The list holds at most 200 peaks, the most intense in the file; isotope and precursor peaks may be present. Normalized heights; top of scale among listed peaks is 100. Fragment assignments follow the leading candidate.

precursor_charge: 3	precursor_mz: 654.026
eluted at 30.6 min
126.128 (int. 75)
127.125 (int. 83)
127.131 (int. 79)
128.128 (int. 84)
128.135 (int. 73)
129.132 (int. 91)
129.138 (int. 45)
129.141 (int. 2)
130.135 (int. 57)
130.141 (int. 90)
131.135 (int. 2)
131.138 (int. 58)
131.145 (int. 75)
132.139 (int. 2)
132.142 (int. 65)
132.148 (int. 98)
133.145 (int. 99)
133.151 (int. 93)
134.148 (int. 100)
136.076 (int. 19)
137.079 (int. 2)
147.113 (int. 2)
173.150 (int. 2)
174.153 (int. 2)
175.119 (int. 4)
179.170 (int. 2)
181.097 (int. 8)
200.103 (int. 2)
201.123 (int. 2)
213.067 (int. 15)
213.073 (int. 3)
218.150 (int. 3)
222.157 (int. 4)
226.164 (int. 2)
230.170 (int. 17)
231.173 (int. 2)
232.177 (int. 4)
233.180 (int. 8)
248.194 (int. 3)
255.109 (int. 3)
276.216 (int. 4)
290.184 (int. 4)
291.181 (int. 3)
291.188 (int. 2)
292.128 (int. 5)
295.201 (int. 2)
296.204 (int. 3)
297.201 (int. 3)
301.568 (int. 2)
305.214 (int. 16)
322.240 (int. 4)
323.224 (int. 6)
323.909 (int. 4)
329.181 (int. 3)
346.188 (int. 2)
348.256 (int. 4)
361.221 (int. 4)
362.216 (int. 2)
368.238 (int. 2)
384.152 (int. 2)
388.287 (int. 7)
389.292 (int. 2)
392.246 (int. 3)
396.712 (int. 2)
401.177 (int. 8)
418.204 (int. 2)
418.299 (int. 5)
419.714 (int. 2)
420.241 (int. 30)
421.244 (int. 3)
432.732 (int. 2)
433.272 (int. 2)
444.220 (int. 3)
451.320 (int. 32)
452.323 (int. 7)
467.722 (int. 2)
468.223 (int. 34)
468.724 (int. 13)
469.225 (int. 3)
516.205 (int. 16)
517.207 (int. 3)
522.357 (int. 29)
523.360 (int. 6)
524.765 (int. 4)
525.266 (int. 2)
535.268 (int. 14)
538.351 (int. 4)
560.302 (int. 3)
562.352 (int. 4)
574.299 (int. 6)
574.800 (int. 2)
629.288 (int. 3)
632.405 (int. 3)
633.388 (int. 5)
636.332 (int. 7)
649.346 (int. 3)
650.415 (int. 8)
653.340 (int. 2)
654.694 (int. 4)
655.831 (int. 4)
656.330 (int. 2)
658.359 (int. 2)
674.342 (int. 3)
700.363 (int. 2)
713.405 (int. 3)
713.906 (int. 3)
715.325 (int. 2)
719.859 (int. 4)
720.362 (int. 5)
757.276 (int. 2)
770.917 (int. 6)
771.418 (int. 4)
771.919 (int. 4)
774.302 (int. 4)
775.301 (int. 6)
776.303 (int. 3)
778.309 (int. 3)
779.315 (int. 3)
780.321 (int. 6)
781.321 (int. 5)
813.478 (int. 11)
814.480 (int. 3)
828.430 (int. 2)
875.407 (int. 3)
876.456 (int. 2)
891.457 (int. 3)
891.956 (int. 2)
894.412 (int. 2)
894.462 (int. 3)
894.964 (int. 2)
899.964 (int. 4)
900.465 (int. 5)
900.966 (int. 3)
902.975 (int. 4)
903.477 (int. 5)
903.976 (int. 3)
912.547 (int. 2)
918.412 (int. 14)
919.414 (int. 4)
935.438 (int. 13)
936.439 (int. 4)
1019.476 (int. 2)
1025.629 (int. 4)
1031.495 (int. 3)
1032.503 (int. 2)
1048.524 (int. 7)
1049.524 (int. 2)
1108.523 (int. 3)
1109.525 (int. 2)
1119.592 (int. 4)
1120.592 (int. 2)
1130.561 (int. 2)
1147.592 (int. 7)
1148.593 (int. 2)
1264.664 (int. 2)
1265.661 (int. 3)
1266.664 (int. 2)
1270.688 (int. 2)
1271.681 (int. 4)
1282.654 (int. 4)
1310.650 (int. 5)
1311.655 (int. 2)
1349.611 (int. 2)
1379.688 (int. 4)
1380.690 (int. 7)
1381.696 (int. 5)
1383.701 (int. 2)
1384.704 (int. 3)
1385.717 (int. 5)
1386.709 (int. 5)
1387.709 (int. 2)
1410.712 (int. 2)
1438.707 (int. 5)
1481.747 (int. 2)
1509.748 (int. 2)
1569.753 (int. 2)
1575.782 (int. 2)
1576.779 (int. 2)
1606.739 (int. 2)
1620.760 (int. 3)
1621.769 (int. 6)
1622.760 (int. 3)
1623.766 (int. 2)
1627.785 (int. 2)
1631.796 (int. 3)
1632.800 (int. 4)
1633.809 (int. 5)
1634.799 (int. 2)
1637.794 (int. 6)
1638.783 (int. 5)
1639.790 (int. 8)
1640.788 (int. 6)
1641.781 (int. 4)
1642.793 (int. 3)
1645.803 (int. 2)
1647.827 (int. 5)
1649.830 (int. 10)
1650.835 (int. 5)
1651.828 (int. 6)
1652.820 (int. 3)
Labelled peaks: y1 = 451.320; y1(2+) = 226.164; y2 = 522.357; y3 = 650.415; y4 = 813.478; y5 = 912.547; y6 = 1025.629; y9(2+) = 713.405; y10(2+) = 770.917; b1 = 420.241; b2 = 535.268; b3(2+) = 346.188; b5 = 935.438; b5(2+) = 468.223; b6 = 1048.524; b6(2+) = 524.765; b7 = 1147.592; b7(2+) = 574.299; b8 = 1310.650; b8(2+) = 655.831; b9 = 1438.707; b9(2+) = 719.859; b10 = 1509.748; y3-18 = 632.405; y3-17 = 633.388; b3-17 = 674.342; b5-17 = 918.412; b6-17 = 1031.495; b7-17 = 1130.561; a1 = 392.246; a7 = 1119.592; a8 = 1282.654; a9 = 1410.712; a10 = 1481.747; internal QA = 200.103; internal YQ = 292.128; internal DRE = 401.177; internal DRED = 516.205; Y immonium = 136.076; intact tag = 305.214; reporter ion = 126.128; reporter ion = 127.125; reporter ion = 127.131; reporter ion = 128.128; reporter ion = 128.135; reporter ion = 129.132; reporter ion = 129.138; reporter ion = 129.141; reporter ion = 130.135; reporter ion = 130.141; reporter ion = 131.135; reporter ion = 131.138; reporter ion = 131.145; reporter ion = 132.139; reporter ion = 132.142; reporter ion = 132.148; reporter ion = 133.145; reporter ion = 133.151; reporter ion = 134.148; Y immonium 13C = 137.079; b1 13C = 421.244; y1 13C = 452.323; b5(2+) 13C = 468.724; b5(2+) 13C2 = 469.225; internal DRED 13C = 517.207; y2 13C = 523.360; b6(2+) 13C = 525.266; b7(2+) 13C = 574.800; b8(2+) 13C = 656.330; y9(2+) 13C = 713.906; b9(2+) 13C = 720.362; y10(2+) 13C = 771.418; y10(2+) 13C2 = 771.919; y4 13C = 814.480; b5-17 13C = 919.414; b5 13C = 936.439; b6-17 13C = 1032.503; b6 13C = 1049.524; a7 13C = 1120.592; b7 13C = 1148.593; b8 13C = 1311.655
Putative IDs:
1. (tmtpro)-DDREDLVYQAK(tmtpro) (very strong)
Modified residues: a TMTpro tag on the N-terminus and a TMTpro tag on K11; Monoisotopic mass: 1959.0559 Da; Explained intensity: 79%; Cleavages seen: 9 of 10; Organism: Rattus norvegicus; Neutral mass: 1959.056 Da

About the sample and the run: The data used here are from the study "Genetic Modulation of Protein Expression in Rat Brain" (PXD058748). The material is from Rattus norvegicus. Conditions of this sample: material: whole brain. The digesting enzyme was trypsin. How were the spectra acquired? On Orbitrap Fusion, using HCD.